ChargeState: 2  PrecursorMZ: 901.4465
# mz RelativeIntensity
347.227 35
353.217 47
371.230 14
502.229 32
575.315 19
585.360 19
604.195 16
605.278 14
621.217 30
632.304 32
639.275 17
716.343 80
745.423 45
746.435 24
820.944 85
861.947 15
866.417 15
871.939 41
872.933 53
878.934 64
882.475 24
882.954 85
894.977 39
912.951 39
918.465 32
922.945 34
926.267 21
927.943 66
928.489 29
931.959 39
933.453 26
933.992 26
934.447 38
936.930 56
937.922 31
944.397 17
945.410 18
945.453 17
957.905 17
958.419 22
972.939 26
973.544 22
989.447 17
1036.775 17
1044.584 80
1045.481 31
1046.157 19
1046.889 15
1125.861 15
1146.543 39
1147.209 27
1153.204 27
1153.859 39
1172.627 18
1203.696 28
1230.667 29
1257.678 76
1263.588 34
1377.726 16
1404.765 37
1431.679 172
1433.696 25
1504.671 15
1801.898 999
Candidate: AISVPAPIDDAIDAYDR (prob. 60%)
Marked peaks:
* 1801.898 = precursor
* 1431.679 = y13
* 716.343 = y13 2+
* 353.217 = b4-H2O
* 1263.588 = y11
* 632.304 = y11 2+
* 639.275 = y5
* 371.230 = b4

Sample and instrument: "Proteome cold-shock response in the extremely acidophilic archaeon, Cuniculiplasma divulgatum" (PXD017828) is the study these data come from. Material from Cuniculiplasma divulgatum was analysed. The study asks how the acidophilic archaeon Cuniculiplasma divulgatum responds to a short cold shock. Triplicate exponential cultures grown at 37 °C were split; one half was placed at 0 °C for 3 h while the other half stayed at 37 °C, and intracellular proteomes were compared by label-free quantification. Digestion enzyme: trypsin.